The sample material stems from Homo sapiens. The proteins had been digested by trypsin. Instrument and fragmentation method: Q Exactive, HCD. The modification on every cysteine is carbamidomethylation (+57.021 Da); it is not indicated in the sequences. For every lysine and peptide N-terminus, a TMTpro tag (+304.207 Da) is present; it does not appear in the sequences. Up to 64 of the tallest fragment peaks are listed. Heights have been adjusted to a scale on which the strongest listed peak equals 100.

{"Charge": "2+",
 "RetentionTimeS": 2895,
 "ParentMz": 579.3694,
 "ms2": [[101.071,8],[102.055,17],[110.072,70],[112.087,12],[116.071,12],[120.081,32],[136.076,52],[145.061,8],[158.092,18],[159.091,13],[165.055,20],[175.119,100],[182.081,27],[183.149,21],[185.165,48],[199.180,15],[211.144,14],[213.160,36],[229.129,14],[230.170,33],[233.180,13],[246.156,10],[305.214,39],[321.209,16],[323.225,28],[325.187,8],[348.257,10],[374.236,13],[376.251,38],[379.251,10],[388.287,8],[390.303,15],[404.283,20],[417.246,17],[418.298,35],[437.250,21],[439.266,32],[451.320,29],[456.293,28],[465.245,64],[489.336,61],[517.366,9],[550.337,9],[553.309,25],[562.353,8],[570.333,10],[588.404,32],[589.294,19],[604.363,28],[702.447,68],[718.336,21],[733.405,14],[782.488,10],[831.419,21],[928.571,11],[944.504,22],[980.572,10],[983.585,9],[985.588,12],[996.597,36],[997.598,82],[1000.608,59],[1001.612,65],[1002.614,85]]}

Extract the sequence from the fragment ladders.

The precursor sits at m/z 579.3694 with charge 2+, so the neutral mass is 1156.724 Da.

y ions, from the C-terminus, starting at water plus a proton (19.018):
y1 175.119: +156.101 = R
y2 246.156: +71.037 = A
y4 456.293: +210.137 = a gap that could be L/I + P
y5 570.333: +114.040 = N
y7 782.488: +212.155 = a gap that could be L/I + V
Going from the last y ion to the whole peptide (MH+): 375.24 = A with the terminal +304.21

b series, read from the N-terminus, beginning at a proton (1.007):
b1 376.251: +375.244 = A with the terminal +304.21
b2 489.336: +113.085 = L/I
b3 588.404: +99.068 = V
b4 702.447: +114.043 = N

These singly charged ions give only part of the sequence: ALVN<210.137>AR. Read L as L or I.

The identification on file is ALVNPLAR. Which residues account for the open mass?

PL accounts for the 210.137 gap (calc. 210.137).
Total: 1156.725 Da calculated, 1156.724 Da from the precursor.

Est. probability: 99%
Interpreted peaks: 112.087 = R-NH3 immonium, 158.092 = y(1)-NH3, 175.119 = y(1), 229.129 = y(2)-NH3, 246.156 = y(2), 305.214 = tag ion, 325.187 = internal NPL, 348.257 = a(1), 376.251 = b(1), 439.266 = y(4)-NH3, 456.293 = y(4), 489.336 = b(2), 553.309 = y(5)-NH3, 570.333 = y(5), 588.404 = b(3), 702.447 = b(4), 782.488 = y(7)